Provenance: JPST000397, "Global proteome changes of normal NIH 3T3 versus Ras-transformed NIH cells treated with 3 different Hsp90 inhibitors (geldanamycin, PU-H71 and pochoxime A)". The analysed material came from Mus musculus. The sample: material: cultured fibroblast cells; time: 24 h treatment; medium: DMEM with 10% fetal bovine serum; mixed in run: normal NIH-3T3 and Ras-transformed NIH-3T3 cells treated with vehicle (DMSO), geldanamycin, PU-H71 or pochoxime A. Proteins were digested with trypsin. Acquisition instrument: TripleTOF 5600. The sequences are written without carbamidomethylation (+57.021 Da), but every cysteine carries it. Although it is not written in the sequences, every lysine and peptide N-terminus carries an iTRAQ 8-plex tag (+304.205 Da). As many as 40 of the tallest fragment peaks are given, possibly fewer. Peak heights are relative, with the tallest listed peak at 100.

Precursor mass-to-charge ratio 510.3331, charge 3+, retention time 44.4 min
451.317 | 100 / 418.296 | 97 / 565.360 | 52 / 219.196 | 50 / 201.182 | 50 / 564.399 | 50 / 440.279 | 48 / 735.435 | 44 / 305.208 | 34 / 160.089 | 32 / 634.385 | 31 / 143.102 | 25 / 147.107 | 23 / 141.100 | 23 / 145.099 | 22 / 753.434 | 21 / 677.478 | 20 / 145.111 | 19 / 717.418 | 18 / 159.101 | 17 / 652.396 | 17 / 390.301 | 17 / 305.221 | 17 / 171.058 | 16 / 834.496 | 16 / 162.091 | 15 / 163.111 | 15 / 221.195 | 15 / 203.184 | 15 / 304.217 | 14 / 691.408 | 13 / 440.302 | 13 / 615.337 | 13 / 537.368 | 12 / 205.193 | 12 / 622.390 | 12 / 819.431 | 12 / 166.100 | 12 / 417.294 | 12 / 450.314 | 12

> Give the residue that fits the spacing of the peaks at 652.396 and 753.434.
Peak-to-peak difference 101.038; matches threonine (T), residue mass 101.048.

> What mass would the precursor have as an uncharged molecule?
1527.977 Da, the result of (m/z minus 1.00728) times 3.

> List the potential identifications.
#1 LFSTVLLK (99%)

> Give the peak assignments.
451.317 y1+ | 564.399 y2+ | 677.478 y3+ | 418.296 b1+ | 565.360 b2+ | 652.396 b3+ | 753.434 b4+ | 634.385 b3-H2O+ | 735.435 b4-H2O+ | 834.496 b5-H2O+ | 390.301 a1+ | 537.368 a2+

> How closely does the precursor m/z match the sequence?
Referenced to the computed m/z of 510.3356, the error is -4.9 ppm.

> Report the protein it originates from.
FAT atypical cadherin 1 (Fat1, A0A1L1SQU7), residues 908 to 915.